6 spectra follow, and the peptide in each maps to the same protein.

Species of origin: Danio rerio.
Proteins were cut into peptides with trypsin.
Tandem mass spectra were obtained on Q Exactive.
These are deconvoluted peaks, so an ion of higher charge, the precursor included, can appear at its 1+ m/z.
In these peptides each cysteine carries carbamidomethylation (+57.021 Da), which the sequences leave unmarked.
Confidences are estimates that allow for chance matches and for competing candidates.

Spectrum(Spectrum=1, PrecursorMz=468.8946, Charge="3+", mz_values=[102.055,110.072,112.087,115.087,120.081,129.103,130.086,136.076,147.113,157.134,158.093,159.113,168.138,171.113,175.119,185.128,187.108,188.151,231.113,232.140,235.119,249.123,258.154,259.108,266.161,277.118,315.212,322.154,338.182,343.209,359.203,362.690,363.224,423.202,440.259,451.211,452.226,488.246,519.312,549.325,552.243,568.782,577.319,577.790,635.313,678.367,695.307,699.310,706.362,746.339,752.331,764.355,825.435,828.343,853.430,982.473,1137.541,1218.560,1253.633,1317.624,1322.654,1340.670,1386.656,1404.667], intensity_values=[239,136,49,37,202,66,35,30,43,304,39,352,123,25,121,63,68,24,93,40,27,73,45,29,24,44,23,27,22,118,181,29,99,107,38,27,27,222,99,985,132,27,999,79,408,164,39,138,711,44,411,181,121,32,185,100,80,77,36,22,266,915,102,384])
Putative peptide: SVRPHEFETM[+15.9949]R
Assignment confidence: very high
Ion assignments:
Imm-E 102.055
Imm-H 110.072
Imm-R-NH3 112.087
Imm-F 120.081
y1-NH3+ 158.093
a2+ 159.113
y1+ 175.119
b2+ 187.108
y2-CH4SO+ 258.154
a3+ 315.212
y2+ 322.154
b3+ 343.209
y3-CH4SO+ 359.203
y3+ 423.202
b4+ 440.259
y4-CH4SO+ 488.246
a5+ 549.325
y4+ 552.243
b5+ 577.319
y5-CH4SO+ 635.313
a6+ 678.367
y5+ 699.310
b6+ 706.362
y6-CH4SO+ 764.355
a7+ 825.435
y6+ 828.343
b7+ 853.430
b8+ 982.473
y9+ 1218.560
y10-CH4SO+ 1253.633
y10+ 1317.624
prec+ 1404.667

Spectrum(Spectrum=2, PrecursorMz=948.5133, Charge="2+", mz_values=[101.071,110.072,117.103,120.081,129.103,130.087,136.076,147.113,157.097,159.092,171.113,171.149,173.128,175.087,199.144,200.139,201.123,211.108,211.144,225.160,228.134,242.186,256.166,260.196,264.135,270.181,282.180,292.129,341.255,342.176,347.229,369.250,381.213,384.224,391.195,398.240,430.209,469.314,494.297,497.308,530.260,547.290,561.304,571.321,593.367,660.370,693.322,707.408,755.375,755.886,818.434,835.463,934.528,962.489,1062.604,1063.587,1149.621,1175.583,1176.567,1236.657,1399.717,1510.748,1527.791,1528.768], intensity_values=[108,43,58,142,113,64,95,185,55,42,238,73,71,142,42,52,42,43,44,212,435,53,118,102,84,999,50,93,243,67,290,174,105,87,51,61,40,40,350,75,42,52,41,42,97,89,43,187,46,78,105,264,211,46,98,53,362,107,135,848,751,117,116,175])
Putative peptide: IGVVQYSSQVQNVFSLK
Assignment confidence: very high
Ion assignments:
Imm-Q 101.071
Imm-F 120.081
y1-H2O+ 129.103
y1-NH3+ 130.087
Imm-Y 136.076
y1+ 147.113
int GV 157.097
b2+ 171.113
int VV-CO 171.149
int SL-CO 173.128
int VV 199.144
int VQ-CO 200.139
int SL 201.123
int VQ 228.134
a3+ 242.186
int GVV 256.166
y2+ 260.196
int QY-CO 264.135
b3+ 270.181
int QY 292.129
a4+ 341.255
int VQN 342.176
y3+ 347.229
b4+ 369.250
int GVVQ 384.224
int VQY 391.195
a5+ 469.314
y4+ 494.297
b5+ 497.308
y5+ 593.367
b6+ 660.370
y6+ 707.408
y13-NH3++ 755.886
y7-NH3+ 818.434
y7+ 835.463
y8+ 934.528
b9+ 962.489
y10+ 1149.621
y11+ 1236.657
y12+ 1399.717
y13-NH3+ 1510.748
y13+ 1527.791

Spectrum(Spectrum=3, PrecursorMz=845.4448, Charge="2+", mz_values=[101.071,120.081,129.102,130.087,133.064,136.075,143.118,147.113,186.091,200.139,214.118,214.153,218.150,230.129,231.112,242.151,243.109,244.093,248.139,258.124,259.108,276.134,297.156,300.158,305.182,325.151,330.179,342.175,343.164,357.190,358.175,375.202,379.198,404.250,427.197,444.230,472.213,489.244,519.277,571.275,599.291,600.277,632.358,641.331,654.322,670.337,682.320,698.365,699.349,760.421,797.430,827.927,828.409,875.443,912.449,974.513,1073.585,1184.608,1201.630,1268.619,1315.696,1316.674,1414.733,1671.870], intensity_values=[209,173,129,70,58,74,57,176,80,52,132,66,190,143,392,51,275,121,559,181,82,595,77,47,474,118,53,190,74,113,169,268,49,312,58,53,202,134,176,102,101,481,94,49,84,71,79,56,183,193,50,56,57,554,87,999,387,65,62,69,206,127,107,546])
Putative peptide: QFVNQVVDQLDVSAK
Assignment confidence: very high
Ion assignments:
a1+ 101.071
Imm-F 120.081
y1-H2O+ 129.102
y1-NH3+ 130.087
y1+ 147.113
y2-H2O+ 200.139
int VN 214.118
int QL-CO 214.153
y2+ 218.150
int QL 242.151
int NQ 243.109
int DQ 244.093
a2+ 248.139
b2-H2O+ 258.124
b2-NH3+ 259.108
b2+ 276.134
y3+ 305.182
int VNQ 342.175
b3-H2O+ 357.190
b3-NH3+ 358.175
b3+ 375.202
y4+ 404.250
b4-NH3+ 472.213
b4+ 489.244
y5+ 519.277
b5-H2O+ 599.291
b5-NH3+ 600.277
y6+ 632.358
b6-H2O+ 698.365
b6-NH3+ 699.349
y7+ 760.421
b7-H2O+ 797.430
y8+ 875.443
b8-H2O+ 912.449
y9+ 974.513
y10+ 1073.585
y11-NH3+ 1184.608
y11+ 1201.630
b11-H2O+ 1268.619
y12+ 1315.696

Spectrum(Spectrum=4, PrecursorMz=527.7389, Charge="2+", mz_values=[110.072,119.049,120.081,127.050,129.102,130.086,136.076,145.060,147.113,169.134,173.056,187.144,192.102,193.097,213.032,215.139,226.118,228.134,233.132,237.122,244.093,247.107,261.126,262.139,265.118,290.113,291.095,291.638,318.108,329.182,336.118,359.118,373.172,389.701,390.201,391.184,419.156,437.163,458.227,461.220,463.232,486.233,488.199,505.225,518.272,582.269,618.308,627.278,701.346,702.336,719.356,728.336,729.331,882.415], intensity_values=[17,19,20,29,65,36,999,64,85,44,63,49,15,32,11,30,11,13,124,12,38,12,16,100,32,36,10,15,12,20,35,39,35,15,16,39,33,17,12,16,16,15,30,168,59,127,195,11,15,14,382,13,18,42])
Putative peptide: DGYTLNEDK
Assignment confidence: very high
Ion assignments:
y1-H2O+ 129.102
y1-NH3+ 130.086
Imm-Y 136.076
a2+ 145.060
y1+ 147.113
b2+ 173.056
int TL-CO 187.144
int TL 215.139
int LN 228.134
int YT-CO 237.122
int NE 244.093
int YT-H2O 247.107
y2+ 262.139
int YT 265.118
b3-H2O+ 318.108
int TLN 329.182
b3+ 336.118
int NED 359.118
y3-H2O+ 373.172
y3+ 391.184
b4-H2O+ 419.156
b4+ 437.163
int TLNE 458.227
y8-H2O++ 461.220
y4-NH3+ 488.199
y4+ 505.225
y5+ 618.308
y6-H2O+ 701.346
y6-NH3+ 702.336
y6+ 719.356
y7+ 882.415

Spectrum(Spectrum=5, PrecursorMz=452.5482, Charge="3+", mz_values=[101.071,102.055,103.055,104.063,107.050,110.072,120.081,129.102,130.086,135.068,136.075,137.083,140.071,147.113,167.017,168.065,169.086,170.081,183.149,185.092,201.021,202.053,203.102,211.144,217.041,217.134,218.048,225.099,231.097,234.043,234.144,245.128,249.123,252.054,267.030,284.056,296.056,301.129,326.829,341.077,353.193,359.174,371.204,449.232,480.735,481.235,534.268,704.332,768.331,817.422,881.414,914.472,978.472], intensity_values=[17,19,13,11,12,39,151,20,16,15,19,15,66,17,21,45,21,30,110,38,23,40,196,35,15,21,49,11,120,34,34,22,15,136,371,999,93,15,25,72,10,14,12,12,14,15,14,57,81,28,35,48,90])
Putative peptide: TEFPLSM[+15.9949]YHSK
Assignment confidence: very high
Ion assignments:
Imm-E 102.055
Imm-H 110.072
Imm-F 120.081
y1-H2O+ 129.102
y1-NH3+ 130.086
Imm-Y 136.075
y1+ 147.113
a2+ 203.102
b2+ 231.097
y2+ 234.144
y8+++ 326.829
y3-H2O+ 353.193
y3+ 371.204
y8-H2O++ 480.735
y8-H2O++ iso1 481.235
y4+ 534.268
y6-CH4SO+ 704.332
y6+ 768.331
y7-CH4SO+ 817.422
y7+ 881.414
y8-CH4SO+ 914.472
y8+ 978.472

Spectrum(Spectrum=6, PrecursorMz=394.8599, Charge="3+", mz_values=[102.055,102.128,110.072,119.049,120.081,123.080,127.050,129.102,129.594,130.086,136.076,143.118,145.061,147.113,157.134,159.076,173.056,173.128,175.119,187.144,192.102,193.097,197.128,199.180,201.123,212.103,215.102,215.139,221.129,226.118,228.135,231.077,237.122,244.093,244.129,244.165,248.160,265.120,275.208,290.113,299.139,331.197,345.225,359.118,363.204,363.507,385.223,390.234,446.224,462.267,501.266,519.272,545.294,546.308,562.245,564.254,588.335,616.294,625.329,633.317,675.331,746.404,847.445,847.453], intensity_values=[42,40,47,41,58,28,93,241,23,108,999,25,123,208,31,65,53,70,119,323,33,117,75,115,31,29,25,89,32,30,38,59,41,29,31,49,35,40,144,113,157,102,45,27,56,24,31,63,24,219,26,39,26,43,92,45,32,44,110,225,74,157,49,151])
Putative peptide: DGYTLNEDKK
Assignment confidence: very high
Ion assignments:
Imm-E 102.055
y1-H2O+ 129.102
y2-NH3++ 129.594
y1-NH3+ 130.086
Imm-Y 136.076
a2+ 145.061
y1+ 147.113
b2+ 173.056
int TL-CO 187.144
int TL-H2O 197.128
int TL 215.139
int LN 228.135
int YT-CO 237.122
int NE 244.093
int DK 244.129
int YT 265.120
y2+ 275.208
int NED 359.118
y3+ 390.234
y4-H2O+ 501.266
y4+ 519.272
y5-NH3+ 616.294
y5+ 633.317
y6+ 746.404
y7+ 847.453

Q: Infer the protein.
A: Matrilin-4 isoform X1 (matn4, A0AC58JRA4).

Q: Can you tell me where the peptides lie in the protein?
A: SVRPHEFETMR (45-55), IGVVQYSSQVQNVFSLK (74-90), DGYTLNEDK (610-618), DGYTLNEDKK (610-619), QFVNQVVDQLDVSAK (733-747), TEFPLSMYHSK (762-772).

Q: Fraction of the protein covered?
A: Together they cover 64 out of 944 residues (7%).